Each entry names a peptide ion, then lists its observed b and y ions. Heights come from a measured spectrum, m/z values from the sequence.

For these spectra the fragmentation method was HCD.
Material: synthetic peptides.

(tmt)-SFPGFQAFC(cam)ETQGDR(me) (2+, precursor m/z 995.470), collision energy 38
(189.135 64) <y1>
(317.202 100) <b1>
(464.271 72) <b2>
(590.289 16) <y5>
(618.345 21) <b4>
(765.413 15) <b5>
(879.362 16) <y7>
(893.472 22) <b6>
(964.509 15) <b7>
(1026.431 10) <y8>
(1097.468 16) <y9>
(1111.577 10) <b8>
(1225.527 14) <y10>
(1372.595 8) <y11>
(1429.616 11) <y12>
(1526.669 49) <y13>

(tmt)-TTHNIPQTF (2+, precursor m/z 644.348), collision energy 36
(166.086 6) <y1>
(267.134 4) <y2>
(331.218 4) <b1>
(342.187 55) <b4(2+)>
(395.193 3) <y3>
(398.729 12) <b5(2+)>
(432.266 9) <b2>
(447.256 2) <b6(2+)>
(492.245 16) <y4>
(569.324 26) <b3>
(605.329 1) <y5>
(683.367 100) <b4>
(796.451 39) <b5>
(1021.563 1) <b7>

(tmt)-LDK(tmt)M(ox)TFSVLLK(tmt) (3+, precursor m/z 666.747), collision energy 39
(343.254 22) <b1>
(376.276 100) <y1>
(394.776 24) <y5(2+)>
(408.273 22) <b3(2+)>
(458.281 60) <b2>
(481.791 8) <b4(2+)>
(489.360 78) <y2>
(532.315 13) <b5(2+)>
(592.352 7) <y8(2+)>
(602.444 66) <y3>
(605.849 15) <b6(2+)>
(649.365 29) <b7(2+)>
(698.899 19) <b8(2+)>
(701.512 23) <y4>
(755.441 12) <b9(2+)>
(770.980 9) <y9(2+)>
(788.544 26) <y5>
(811.983 5) <b10(2+)>
(815.539 1) <b3>
(828.494 3) <y10(2+)>
(935.613 24) <y6>
(1036.660 7) <y7>

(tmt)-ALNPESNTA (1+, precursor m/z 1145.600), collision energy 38
(191.103 3) <y2>
(301.207 100) <b1>
(392.178 1) <y4>
(414.291 73) <b2>
(528.334 97) <b3>
(618.273 7) <y6>
(625.387 7) <b4>
(754.430 16) <b5>
(841.462 6) <b6>
(955.505 6) <b7>
(1056.552 1) <b8>

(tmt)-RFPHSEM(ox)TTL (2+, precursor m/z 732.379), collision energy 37
(132.102 3) <y1>
(233.150 19) <y2>
(334.197 3) <y3>
(386.271 37) <b1>
(427.745 18) <b5(2+)>
(492.267 100) <b6(2+)>
(533.340 15) <b2>
(565.784 27) <b7(2+)>
(616.308 10) <b8(2+)>
(630.393 4) <b3>
(666.832 6) <b9(2+)>
(767.451 16) <b4>
(931.419 3) <y8>
(983.526 11) <b6>

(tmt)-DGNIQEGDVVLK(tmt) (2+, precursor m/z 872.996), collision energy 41
(345.197 47) <b1>
(376.276 73) <y1>
(402.219 23) <b2>
(489.360 50) <y2>
(516.262 100) <b3>
(588.428 22) <y3>
(629.346 33) <b4>
(687.497 18) <y4>
(757.404 26) <b5>
(802.524 3) <y5>
(886.447 11) <b6>
(943.468 4) <b7>
(988.588 4) <y7>
(1058.495 47) <b8>
(1116.646 3) <y8>
(1157.564 10) <b9>
(1256.632 6) <b10>
(1369.716 1) <b11>
(1400.795 1) <y11>

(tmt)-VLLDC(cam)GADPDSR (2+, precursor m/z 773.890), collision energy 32
(175.119 11) <y1>
(262.151 100) <y2>
(329.239 22) <b1>
(442.323 17) <b2>
(474.231 81) <y4>
(555.407 8) <b3>
(670.434 17) <b4>
(830.464 3) <b5>
(877.347 5) <y8>
(958.523 3) <b7>
(992.374 2) <y9>
(1073.550 23) <b8>
(1105.458 2) <y10>
(1218.542 2) <y11>
(1285.630 3) <b10>

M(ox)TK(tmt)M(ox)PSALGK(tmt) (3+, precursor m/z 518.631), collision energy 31
(249.090 11) <b2>
(273.694 3) <y3(2+)>
(303.678 19) <b3(2+)>
(376.276 17) <y1>
(377.195 25) <b4(2+)>
(401.255 21) <y6(2+)>
(425.722 1) <b5(2+)>
(433.297 100) <y2>
(469.238 8) <b6(2+)>
(474.773 4) <y7(2+)>
(504.756 15) <b7(2+)>
(546.381 75) <y3>
(561.298 5) <b8(2+)>
(606.348 11) <b3>
(617.418 57) <y4>
(653.402 7) <y8(2+)>
(703.926 3) <y9(2+)>
(704.450 19) <y5>
(753.384 14) <b4>
(801.503 47) <y6>
(948.539 2) <y7>

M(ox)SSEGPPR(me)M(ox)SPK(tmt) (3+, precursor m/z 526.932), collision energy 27
(235.075 44) <b2>
(322.107 5) <b3>
(439.260 4) <y5(2+)>
(451.149 11) <b4>
(473.328 11) <y2>
(487.786 8) <y6(2+)>
(508.171 6) <b5>
(536.313 62) <y7(2+)>
(564.823 100) <y8(2+)>
(629.345 53) <y9(2+)>
(672.861 93) <y10(2+)>
(716.377 42) <y11(2+)>